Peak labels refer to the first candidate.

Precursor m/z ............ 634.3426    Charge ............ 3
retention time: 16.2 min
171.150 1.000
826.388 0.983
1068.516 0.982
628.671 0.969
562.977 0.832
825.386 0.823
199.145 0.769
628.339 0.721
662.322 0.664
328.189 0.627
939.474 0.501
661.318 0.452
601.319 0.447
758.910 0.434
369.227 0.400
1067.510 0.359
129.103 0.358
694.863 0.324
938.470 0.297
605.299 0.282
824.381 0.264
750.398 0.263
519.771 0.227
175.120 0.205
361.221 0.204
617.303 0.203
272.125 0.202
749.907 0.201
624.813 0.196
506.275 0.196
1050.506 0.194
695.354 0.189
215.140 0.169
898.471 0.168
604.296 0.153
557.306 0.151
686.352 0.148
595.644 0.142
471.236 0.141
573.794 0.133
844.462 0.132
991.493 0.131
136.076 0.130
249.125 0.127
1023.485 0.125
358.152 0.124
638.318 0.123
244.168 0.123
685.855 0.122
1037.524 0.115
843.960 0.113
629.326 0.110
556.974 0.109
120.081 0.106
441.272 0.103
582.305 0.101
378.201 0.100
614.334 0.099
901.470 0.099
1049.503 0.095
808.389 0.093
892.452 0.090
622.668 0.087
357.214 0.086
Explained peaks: 175.120 [y1 +R], 573.794 [y10++], 638.318 [y11++ +E], 694.863 [y12++ +L], 758.910 [y13++ +K], 843.960 [y15++ +GI], 562.977 [y15+++], 901.470 [y16++ +D], 601.319 [y16+++], 272.125 [b3 +VDG], 685.855 [y12-H2O++], 686.352 [y12-NH3++], 749.907 [y13-H2O++], 750.398 [y13-NH3++], 628.339 [prec-H2O+++], 628.671 [prec-NH3+++], 844.462 [y15++ M+1]
Best match: VDGIKLEGGREMADRVR
Confidence in the match: 99%
Modifications: none | Calculated mass: 1899.9949 Da | Bond coverage: 8 of 16 | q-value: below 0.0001 | Protein match: 3-methyl-2-oxobutanoate hydroxymethyltransferase (panB, A0A8S0VW86) | Position in protein: 120-136 | Protein's organism: Acididesulfobacillus acetoxydans
Probably co-isolated: VVEIYGPESSGK/2 at m/z 632.83, with 199.145 [b2], 328.189 [b3], 378.201 [y4], 441.272 [b4], 604.296 [y6], 661.318 [y7], 824.381 [y8]

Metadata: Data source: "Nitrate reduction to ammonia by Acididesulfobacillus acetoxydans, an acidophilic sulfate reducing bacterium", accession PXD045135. The sample was prepared from Acididesulfobacillus acetoxydans. Sample details: strain: DSM 29876; material: cells; medium: anoxic basal medium with glycerol and yeast extract; time: mid-exponential phase; treatment: nitrate as electron acceptor (20 mM nitrate). The protein sample was treated with trypsin for digestion. The instrument was Orbitrap Exploris 480, and the fragmentation method was HCD.